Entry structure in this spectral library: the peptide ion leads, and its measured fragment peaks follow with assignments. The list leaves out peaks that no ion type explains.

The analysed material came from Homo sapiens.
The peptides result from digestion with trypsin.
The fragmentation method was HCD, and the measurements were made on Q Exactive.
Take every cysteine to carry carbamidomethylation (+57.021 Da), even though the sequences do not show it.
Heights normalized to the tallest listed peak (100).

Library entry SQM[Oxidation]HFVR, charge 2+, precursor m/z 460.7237
<pre>
72.081 8 <imm. V>;
84.045 7 <imm. Q-NH3>;
110.071 13 <imm. H>;
112.086 4 <imm. R-NH3>;
175.118 32 <y1>;
199.070 6 <b2-NH3>;
216.097 44 <b2>;
274.186 16 <y2>;
279.661 7 <y4++>;
321.178 16 <y5-CH4SO++>;
353.176 15 <y5++>;
363.130 5 <b3>;
408.693 10 <y6-NH3++>;
417.206 4 <y6++>;
421.254 31 <y3>;
428.723 100 <p-CH4SO++>;
451.720 7 <p-H2O++>;
558.313 43 <y4>;
641.349 44 <y5-CH4SO>;
705.347 37 <y5>
</pre>
Reliability: firm

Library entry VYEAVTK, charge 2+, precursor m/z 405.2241
<pre>
72.081 100 <imm. V>;
84.044 2 <imm. E-H2O>;
84.081 7 <imm. K-NH3>;
102.055 3 <imm. E>;
129.102 9 <y1-H2O>;
130.086 2 <y1-NH3>;
136.075 37 <imm. Y>;
147.112 6 <y1>;
201.087 3 <int(EA)>;
230.149 3 <y2-H2O>;
235.143 46 <a2>;
248.160 17 <y2>;
263.138 10 <b2>;
293.112 2 <int(YE)>;
300.155 2 <int(EAV)>;
347.227 5 <y3>;
355.690 2 <y6++>;
364.148 5 <int(YEA)>;
401.202 2 <int(EAVT)>;
418.264 11 <y4>;
435.223 2 <a4>;
463.215 2 <b4>;
529.296 7 <y5-H2O>;
547.306 43 <y5>;
710.368 39 <y6>
</pre>
Reliability: firm

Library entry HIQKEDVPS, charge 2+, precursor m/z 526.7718
<pre>
84.045 3 <imm. E-H2O>;
84.081 3 <imm. K-NH3>;
86.097 4 <imm. L/I>;
88.039 2 <y1-H2O>;
102.055 2 <imm. E>;
110.071 15 <imm. H>;
185.091 3 <y2-H2O>;
203.102 100 <y2>;
223.155 12 <a2>;
251.149 11 <b2>;
361.197 5 <b3-H2O>;
376.189 5 <b6++>;
472.241 2 <int(KEDV)>;
474.249 4 <b8++>;
507.303 2 <b4>;
517.765 3 <p-H2O++>;
733.356 3 <b6-H2O>;
751.371 10 <b6>;
802.387 2 <y7>;
822.444 9 <a7>;
832.422 4 <b7-H2O>;
850.436 35 <b7>
</pre>
Reliability: firm

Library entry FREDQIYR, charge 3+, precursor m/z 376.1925
<pre>
84.045 30 <imm. E-H2O>;
86.097 61 <imm. L/I>;
101.071 7 <imm. Q>;
102.055 6 <imm. E>;
112.087 4 <imm. R-NH3>;
120.081 51 <imm. F>;
136.075 13 <imm. Y>;
158.092 4 <y1-NH3>;
175.118 28 <y1>;
274.626 7 <b4++>;
287.149 12 <b2-NH3>;
304.176 8 <b2>;
321.155 8 <y2-NH3>;
338.181 100 <y2>;
401.177 8 <int(RED)>;
433.218 6 <b3>;
451.265 34 <y3>;
481.736 17 <y7-NH3++>;
490.250 3 <y7++>;
530.231 4 <b4-H2O>;
548.244 27 <b4>;
562.297 18 <y4-NH3>;
658.290 6 <b5-H2O>;
659.282 4 <b5-NH3>;
676.301 32 <b5>
</pre>
Reliability: firm